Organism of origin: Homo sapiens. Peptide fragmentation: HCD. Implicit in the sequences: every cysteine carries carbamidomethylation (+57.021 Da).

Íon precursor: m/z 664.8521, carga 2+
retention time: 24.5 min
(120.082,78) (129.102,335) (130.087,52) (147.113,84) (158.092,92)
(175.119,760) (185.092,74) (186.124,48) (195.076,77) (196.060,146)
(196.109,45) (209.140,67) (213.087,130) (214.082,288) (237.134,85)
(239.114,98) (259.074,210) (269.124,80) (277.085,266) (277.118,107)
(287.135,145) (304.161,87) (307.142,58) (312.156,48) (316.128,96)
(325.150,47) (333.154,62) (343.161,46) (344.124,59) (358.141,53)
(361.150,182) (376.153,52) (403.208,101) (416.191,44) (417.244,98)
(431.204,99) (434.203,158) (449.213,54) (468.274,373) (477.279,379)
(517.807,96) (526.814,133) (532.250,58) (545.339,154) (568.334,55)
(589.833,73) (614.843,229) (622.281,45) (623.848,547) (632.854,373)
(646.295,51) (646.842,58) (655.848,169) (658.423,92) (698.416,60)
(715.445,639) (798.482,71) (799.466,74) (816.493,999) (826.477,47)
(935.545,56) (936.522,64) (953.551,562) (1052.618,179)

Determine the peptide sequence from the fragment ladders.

The 2+ precursor ion, m/z 664.8521, has neutral mass 1327.690 Da.

The y series is read from the C-terminus and starts from water plus a proton (19.018):
y1 175.119: +156.101 = R
y2 304.161: +129.042 = E
y3 417.244: +113.083 = L/I
y4 545.339: +128.095 = K
y5 658.423: +113.084 = L/I
y6 715.445: +57.022 = G
y7 816.493: +101.048 = T
y8 953.551: +137.058 = H
y9 1052.618: +99.067 = V
Beyond the last y ion, up to the whole peptide (MH+): 276.08 = possibly E + M(+15.99) (order not shown)

In the b series, reading runs from the N-terminus and begins at a proton (1.007):
b2 277.085: +276.078 = possibly E + M(+15.99) (order not shown)
b3 376.153: +99.068 = V

Result: [276.078 Da]VHTGLKLER, incomplete where a mass is shown. Each L may be isoleucine.

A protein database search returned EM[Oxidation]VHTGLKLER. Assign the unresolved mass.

Gap 276.078 -> EM[Oxidation] (276.078)
The whole peptide comes to 1327.692 Da, against 1327.690 measured.

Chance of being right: 99%
Fragment ions: y7+ (816.493) | y1+ (175.119) | y6+ (715.445) | y8+ (953.551) | y8++ (477.279) | y8-H2O++ (468.274) | p-CH4SO++ (632.854) | b2+ (277.085) | b2-H2O+ (259.074) | y9+ (1052.618) | p-H2O++ (655.848) | y4+ (545.339) | y2-NH3+ (287.135) | y9++ (526.814) | b2-CH4SO+ (213.087) | int(HT) (239.114) | y3+ (417.244) | y9-H2O++ (517.807) | y5+ (658.423) | y1-NH3+ (158.092) | y2+ (304.161) | int(VH) (237.134) | y7-NH3+ (799.466) | y7-H2O+ (798.482) | int(VH-CO) (209.140) | y8-NH3+ (936.522) | y6-NH3+ (698.416) | y8-H2O+ (935.545) | b4-CH4SO+ (449.213) | b3-H2O+ (358.141) | b3+ (376.153) | b3-CH4SO+ (312.156)